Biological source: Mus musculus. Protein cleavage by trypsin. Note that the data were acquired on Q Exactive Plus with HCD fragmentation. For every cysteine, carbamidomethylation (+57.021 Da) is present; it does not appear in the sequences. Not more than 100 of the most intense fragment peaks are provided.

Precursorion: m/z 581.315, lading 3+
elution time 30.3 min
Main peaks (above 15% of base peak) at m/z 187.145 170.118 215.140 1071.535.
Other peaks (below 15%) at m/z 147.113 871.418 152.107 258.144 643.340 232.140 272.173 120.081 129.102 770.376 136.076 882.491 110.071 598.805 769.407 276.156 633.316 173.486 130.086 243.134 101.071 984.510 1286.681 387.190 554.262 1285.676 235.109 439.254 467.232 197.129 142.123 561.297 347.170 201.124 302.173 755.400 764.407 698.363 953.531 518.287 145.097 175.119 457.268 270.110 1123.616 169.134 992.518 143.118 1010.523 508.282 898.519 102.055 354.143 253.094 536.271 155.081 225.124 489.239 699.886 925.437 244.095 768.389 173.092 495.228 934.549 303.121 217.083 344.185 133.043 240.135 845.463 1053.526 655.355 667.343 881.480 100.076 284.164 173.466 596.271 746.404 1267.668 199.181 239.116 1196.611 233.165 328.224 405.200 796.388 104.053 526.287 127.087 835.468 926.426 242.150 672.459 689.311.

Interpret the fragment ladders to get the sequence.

The precursor appears at m/z 581.315 with charge 3+; its neutral mass is 1740.923 Da.

y ions in order from the C-terminus, measured from water plus a proton (19.018):
y1 147.113: +128.095 = K
y2 276.156: +129.043 = E
y3 405.200: +129.044 = E
y4 518.287: +113.087 = L/I
y5 633.316: +115.029 = D
y6 770.376: +137.060 = H
y7 871.418: +101.042 = T
y8 984.510: +113.092 = L/I
y9 1071.535: +87.025 = S
y? 1285.676: +214.141 = a gap that may be L/I + T (this step gives no order)
From: last y ion; to: whole peptide (MH+); difference: 456.25 = a gap that this step does not resolve

The b series is read from the N-terminus and starts from a proton (1.007):
b2 215.140: +214.133 = a gap that may be L/I + T (this step gives no order)
b3 344.185: +129.045 = E
b4 457.268: +113.083 = L/I

Sequence with mass gaps: (214.133 Da)EL(214.141 Da)SLTHDLEEK. Each L may be isoleucine.

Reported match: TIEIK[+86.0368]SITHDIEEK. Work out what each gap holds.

TI accounts for the 214.133 gap (calc. 214.132).
K[+86.0368] accounts for the 214.141 gap (calc. 214.132).
Calculated mass 1740.915 Da; observed 1740.923 Da.

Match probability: 90%
Labelled peaks: 102.055 imm. E; 110.071 imm. H; 129.102 y1-H2O; 130.086 y1-NH3; 147.113 y1; 187.145 a2; 197.129 b2-H2O; 201.124 int SI; 215.140 b2; 225.124 int IE-H2O; 239.116 int TH; 243.134 int IE; 253.094 int HD; 258.144 y2-H2O; 276.156 y2; 284.164 int K[+86.0368]S-H2O; 302.173 int K[+86.0368]S; 328.224 int IK[+86.0368]; 344.185 b3; 354.143 int THD; 387.190 y3-H2O; 405.200 y3; 439.254 b4-H2O; 457.268 b4; 518.287 y4; 536.271 y9²⁺; 633.316 y5; 643.340 y10²⁺; 699.886 y11²⁺; 755.400 y12-H2O²⁺; 764.407 y12²⁺; 770.376 y6; 871.418 y7; 984.510 y8; 1053.526 y9-H2O; 1071.535 y9; 1267.668 y10-H2O; 1285.676 y10; 1286.681 y10 M+1